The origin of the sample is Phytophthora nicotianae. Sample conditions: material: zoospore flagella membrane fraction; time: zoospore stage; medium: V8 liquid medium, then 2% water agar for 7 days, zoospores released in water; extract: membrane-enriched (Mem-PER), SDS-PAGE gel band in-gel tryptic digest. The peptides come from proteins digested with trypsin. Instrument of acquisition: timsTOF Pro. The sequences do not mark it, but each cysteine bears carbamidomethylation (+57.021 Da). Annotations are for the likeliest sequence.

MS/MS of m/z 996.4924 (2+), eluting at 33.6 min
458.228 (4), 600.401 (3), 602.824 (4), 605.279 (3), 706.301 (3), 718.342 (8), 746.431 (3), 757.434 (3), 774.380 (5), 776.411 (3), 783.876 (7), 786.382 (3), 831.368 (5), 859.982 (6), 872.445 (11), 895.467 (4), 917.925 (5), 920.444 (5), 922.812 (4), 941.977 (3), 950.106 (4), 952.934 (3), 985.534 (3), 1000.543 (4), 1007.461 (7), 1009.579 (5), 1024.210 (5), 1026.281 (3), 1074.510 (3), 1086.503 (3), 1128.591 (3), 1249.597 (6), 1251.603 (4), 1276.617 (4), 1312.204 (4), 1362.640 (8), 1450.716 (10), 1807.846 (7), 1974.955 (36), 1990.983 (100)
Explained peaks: 920.444: y9, 1007.461: y10, 1249.597: y12, 458.228: b4, 872.445: b8, 985.534: b9, 718.342: y7-NH3
Top hit: DLTQTALELSGQASEEATK
ID confidence: 90%
Modified residues: none
Mass error: +0.4 ppm
Intensity explained: 14%
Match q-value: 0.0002
Order taken from the database: D1-Q4, T5-L7, G11-K19